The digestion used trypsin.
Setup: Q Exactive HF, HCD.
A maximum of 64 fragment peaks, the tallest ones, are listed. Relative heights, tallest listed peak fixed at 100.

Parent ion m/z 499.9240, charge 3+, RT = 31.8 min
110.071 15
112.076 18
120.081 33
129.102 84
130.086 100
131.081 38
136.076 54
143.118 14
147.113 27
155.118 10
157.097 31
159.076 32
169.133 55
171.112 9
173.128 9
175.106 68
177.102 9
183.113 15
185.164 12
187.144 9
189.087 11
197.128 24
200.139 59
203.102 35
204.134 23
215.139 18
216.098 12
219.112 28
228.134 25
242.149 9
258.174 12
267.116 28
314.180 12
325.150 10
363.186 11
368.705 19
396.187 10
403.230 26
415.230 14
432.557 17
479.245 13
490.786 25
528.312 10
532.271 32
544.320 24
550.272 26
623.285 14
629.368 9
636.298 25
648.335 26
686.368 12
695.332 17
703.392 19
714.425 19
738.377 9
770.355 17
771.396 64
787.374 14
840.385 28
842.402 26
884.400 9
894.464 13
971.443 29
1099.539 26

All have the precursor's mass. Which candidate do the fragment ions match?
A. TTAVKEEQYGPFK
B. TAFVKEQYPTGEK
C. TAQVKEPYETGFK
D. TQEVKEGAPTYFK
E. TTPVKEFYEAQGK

Choice E (TTPVKEFYEAQGK). Ion types: b and y; matched: 3 for A, 1 for B, 2 for C, 1 for D and 11 for E.

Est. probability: 99%
Peak labels:
- y_1-17, 130.086
- y_1-18, 129.102
- a_2, 175.106
- immonium Y, 136.076
- b_2, 203.102
- immonium F, 120.081
- y_5, 532.271
- y_8, 971.443
- y_1, 147.113
- y_9(2+), 550.272
- y_7, 842.402
- y_4, 403.230
- y_11(2+), 648.335
- y_9, 1099.539
- y_2, 204.134
- y_11(3+), 432.557
- y_6, 695.332
- y_3-18, 314.180